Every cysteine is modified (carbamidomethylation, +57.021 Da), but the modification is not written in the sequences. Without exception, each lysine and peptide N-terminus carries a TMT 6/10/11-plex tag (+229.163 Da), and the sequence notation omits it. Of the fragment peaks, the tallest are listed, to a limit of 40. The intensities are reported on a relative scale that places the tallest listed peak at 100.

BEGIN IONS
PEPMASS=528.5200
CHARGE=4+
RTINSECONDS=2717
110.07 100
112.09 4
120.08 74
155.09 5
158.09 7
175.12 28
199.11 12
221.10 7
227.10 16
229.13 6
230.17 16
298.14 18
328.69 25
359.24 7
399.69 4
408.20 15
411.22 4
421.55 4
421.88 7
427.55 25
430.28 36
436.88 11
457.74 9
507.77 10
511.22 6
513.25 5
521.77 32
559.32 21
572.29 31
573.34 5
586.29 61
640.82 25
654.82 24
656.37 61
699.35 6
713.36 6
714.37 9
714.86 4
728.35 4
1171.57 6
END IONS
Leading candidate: M[Dioxidation]RHEVQEHFPEALAR (prob. 85%); alternatively anything else (prob. 15%)
Formula: C88[13C]4H144N27[15N]O27S; Monoisotopic mass: 2110.0581 Da; Precursor error: -3.4 ppm; Intensity explained: 80%; Backbone bonds with an ion: 10 of 14; Measured neutral mass: 2110.051 Da
Annotated peaks: 110.07 -> immonium H, 112.09 -> immonium R-NH3, 120.08 -> immonium F, 158.09 -> y(1)-NH3, 175.12 -> y(1), 199.11 -> PE-CO internal, 227.10 -> PE internal, 229.13 -> y(2)-NH3, 230.17 -> whole tag, 298.14 -> PEA internal, 328.69 -> y(6)²⁺, 359.24 -> y(3), 399.69 -> b(4)-NH3²⁺, 408.20 -> b(4)²⁺, 411.22 -> PEAL internal, 430.28 -> y(4), 436.88 -> b(8)³⁺, 457.74 -> b(5)²⁺, 513.25 -> b(6)-NH3²⁺, 521.77 -> b(6)²⁺, 559.32 -> y(5), 586.29 -> b(7)²⁺, 654.82 -> b(8)²⁺, 656.37 -> y(6), 728.35 -> b(9)²⁺, 1171.57 -> b(7)

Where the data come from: The specimen is from Mus musculus. The sample: material: CD4+ T cell blasts; extract: streptavidin affinity purification; mixed: p110δ-AviTag vs control pull-down, unstimulated vs TCR-stimulated. Peptides were generated by digestion with trypsin. Instrument used: Q Exactive Plus. Fragmentation used: HCD.